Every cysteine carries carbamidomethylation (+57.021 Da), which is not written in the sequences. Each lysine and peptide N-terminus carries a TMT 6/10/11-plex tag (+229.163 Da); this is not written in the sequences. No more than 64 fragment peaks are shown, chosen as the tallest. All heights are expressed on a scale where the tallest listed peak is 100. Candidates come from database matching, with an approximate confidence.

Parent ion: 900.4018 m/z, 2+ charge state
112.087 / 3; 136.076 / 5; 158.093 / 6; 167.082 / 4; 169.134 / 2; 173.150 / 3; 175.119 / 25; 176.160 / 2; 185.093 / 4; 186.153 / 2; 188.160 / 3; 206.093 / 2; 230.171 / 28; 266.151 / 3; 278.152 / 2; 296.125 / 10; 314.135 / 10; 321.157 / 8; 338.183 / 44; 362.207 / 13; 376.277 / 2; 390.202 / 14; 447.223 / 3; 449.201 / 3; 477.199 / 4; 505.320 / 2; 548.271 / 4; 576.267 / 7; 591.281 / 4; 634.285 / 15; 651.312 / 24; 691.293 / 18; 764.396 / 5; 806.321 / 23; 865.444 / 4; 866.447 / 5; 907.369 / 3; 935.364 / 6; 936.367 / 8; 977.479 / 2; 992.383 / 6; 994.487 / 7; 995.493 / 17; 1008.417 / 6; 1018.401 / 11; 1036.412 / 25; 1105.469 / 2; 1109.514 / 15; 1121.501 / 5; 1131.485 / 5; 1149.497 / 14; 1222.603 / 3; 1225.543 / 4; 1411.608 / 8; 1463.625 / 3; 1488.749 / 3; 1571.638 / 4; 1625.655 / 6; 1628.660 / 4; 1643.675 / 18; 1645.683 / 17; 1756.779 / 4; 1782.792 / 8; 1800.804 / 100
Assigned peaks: [(112.087, "imm R-17"), (136.076, "imm Y"), (158.093, "y1-17"), (167.082, "int(PS-18)"), (175.119, "y1"), (185.093, "int(PS)"), (230.171, "tag ion"), (296.125, "int(PSE-18)"), (314.135, "int(PSE)"), (321.157, "y2-17"), (338.183, "y2"), (362.207, "a1"), (390.202, "b1"), (447.223, "b2"), (477.199, "int(PSEY)"), (548.271, "a3"), (576.267, "b3"), (634.285, "y5-17"), (651.312, "y5"), (691.293, "b4"), (764.396, "y6"), (806.321, "b5"), (865.444, "y7"), (907.369, "a6"), (935.364, "b6"), (994.487, "y8"), (1008.417, "a7"), (1018.401, "b7-18"), (1036.412, "b7"), (1109.514, "y9"), (1121.501, "a8"), (1131.485, "b8-18"), (1149.497, "b8")]
Match: CGEDDETIPSEYR
Est. probability: 99%
Competing matches: none found
Mods: only the fixed ones
Molecular formula: C71[13C]4H115N18[15N]O30S
Calculated mass: 1798.7882 Da
Mass error: +0.4 ppm
Explained intensity: 60%
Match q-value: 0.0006
From protein: Calpastatin (CAST, P20810)
Protein positions: 328-340
Neutral mass: 1798.789 Da
Order taken from the database: P9-E11

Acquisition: Sample from Homo sapiens. The sample: strain: iPSC line with NKX2-1 GFP and SFTPC tdTomato reporters; material: iPSC-derived alveolar epithelial type 2 cells; genotype: doxycycline-inducible KRAS G12D in AAVS1; extract: whole proteome; tmt mix: doxycycline vs vehicle. Protein cleavage by trypsin. The measurements were made on Q Exactive HF-X. Charge deconvolution was applied to those fragments whose charge was readable.